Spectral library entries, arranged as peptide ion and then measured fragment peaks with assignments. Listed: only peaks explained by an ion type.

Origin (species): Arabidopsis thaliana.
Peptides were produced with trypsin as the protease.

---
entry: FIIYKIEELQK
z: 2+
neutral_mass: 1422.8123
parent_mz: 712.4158
Mz: [233.161, 261.155, 1050.592, 759.428, 517.289, 275.170, 887.511, 1163.687, 258.148]
I: [100, 45, 33, 19, 18, 16, 15, 12, 10]
label: ["a2", "b2", "y8", "y6", "y4", "y2", "y7", "y9", "y2-NH3"]
Certainty: 99%

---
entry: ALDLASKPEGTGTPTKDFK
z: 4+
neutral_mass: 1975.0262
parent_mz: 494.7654
Mz: [294.181, 157.132, 300.151, 1051.562, 327.206, 639.326, 537.312, 409.213, 442.232, 1277.634, 385.170, 589.297, 638.351, 994.529, 282.142, 717.402, 120.080, 1259.651, 735.407, 782.401, 836.459, 875.473, 893.473, 357.177, 489.251, 1180.585]
I: [100, 92, 60, 31, 29, 23, 22, 21, 19, 19, 19, 16, 16, 16, 12, 12, 12, 12, 10, 10, 10, 10, 10, 8, 8, 8]
label: ["y2", "a2", "b3", "y10", "internal PTK", "y12^2", "y4", "y3", "internal SKPE", "y12", "internal PEGT", "internal PTKDF", "y5", "y9", "b3-H2O", "y6-H2O", "immonium F", "y12-H2O", "y6", "y15^2", "y7", "y8-H2O", "y8", "internal TGTP", "y9-NH3^2", "y11"]
Certainty: 99%

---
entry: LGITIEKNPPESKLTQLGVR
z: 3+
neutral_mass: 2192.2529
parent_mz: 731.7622
Mz: [673.393, 786.477, 1324.770, 367.238, 539.282, 572.350, 444.297, 1227.694, 272.160, 984.597, 254.149, 1001.603, 385.243, 171.112, 284.192, 656.365, 331.205, 1438.787, 372.184, 555.333, 627.364, 614.355, 983.581]
I: [100, 81, 74, 71, 51, 40, 36, 36, 33, 30, 29, 29, 29, 25, 22, 22, 22, 22, 19, 16, 15, 14, 11]
label: ["y6", "y7", "y12", "b4-H2O", "internal PPESK", "y5", "y4", "y11", "internal GIT", "y9-NH3", "internal GIT-H2O", "y9", "b4", "b2", "b3", "y6-NH3", "y3", "y13", "internal EKN", "y5-NH3", "b6", "y11^2", "y9-H2O"]
Certainty: 99%

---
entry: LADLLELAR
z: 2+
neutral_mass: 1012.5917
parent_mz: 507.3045
Mz: [829.482, 488.276, 601.370, 300.153, 359.239, 229.132, 342.200, 175.119, 714.461, 811.482]
I: [100, 80, 62, 55, 43, 39, 37, 25, 25, 12]
label: ["y7", "y4", "y5", "b3", "y3", "y2-NH3", "internal DLL", "y1", "y6", "y7-H2O"]
Certainty: 99%

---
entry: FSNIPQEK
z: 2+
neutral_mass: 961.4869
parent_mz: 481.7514
Mz: [501.269, 815.435, 355.162, 387.183, 207.110, 276.155, 614.344, 386.203, 728.407, 349.147, 235.108, 484.239, 331.140, 130.086, 217.100, 462.230, 332.125]
I: [100, 36, 33, 24, 22, 18, 15, 14, 13, 10, 9, 7, 7, 5, 5, 4, 3]
label: ["y4", "y7", "internal PQE", "y3-NH3", "a2", "y2", "y5", "y3-H2O", "y6", "b3", "b2", "y4-NH3", "b3-H2O", "y1-NH3", "b2-H2O", "b4", "b3-NH3"]
Certainty: 99%